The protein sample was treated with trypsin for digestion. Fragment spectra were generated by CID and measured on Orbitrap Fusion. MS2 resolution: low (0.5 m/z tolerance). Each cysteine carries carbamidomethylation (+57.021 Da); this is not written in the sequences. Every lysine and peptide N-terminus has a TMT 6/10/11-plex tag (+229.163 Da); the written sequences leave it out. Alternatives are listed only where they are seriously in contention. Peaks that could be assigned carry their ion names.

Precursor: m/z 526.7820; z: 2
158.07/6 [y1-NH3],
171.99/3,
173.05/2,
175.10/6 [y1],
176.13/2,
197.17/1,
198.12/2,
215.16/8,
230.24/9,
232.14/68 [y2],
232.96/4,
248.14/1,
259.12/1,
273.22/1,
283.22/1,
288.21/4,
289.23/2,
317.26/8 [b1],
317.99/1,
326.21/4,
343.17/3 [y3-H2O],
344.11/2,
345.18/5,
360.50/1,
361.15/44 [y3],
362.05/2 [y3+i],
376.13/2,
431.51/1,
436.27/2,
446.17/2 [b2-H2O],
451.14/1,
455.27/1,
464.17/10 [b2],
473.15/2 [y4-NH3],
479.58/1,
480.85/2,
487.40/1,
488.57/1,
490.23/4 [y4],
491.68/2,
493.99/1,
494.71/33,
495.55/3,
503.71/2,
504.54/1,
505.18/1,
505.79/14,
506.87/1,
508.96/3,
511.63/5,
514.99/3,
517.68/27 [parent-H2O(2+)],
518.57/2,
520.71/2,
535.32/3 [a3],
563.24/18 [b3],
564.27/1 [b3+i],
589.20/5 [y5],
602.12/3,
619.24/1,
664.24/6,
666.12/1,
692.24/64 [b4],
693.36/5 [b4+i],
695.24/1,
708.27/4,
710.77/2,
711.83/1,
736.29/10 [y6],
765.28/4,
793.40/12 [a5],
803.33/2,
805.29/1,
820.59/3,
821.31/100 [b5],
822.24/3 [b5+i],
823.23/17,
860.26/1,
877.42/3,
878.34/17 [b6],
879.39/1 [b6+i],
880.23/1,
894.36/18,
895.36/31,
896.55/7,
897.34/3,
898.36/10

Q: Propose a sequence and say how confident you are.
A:
1. SFVEEGR (prob. 99%)

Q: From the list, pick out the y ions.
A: y1, y2, y3, y4, y5 and y6.

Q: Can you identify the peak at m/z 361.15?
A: That peak, m/z 361.15, is y3: the last 3 residues (EGR), charge 1+.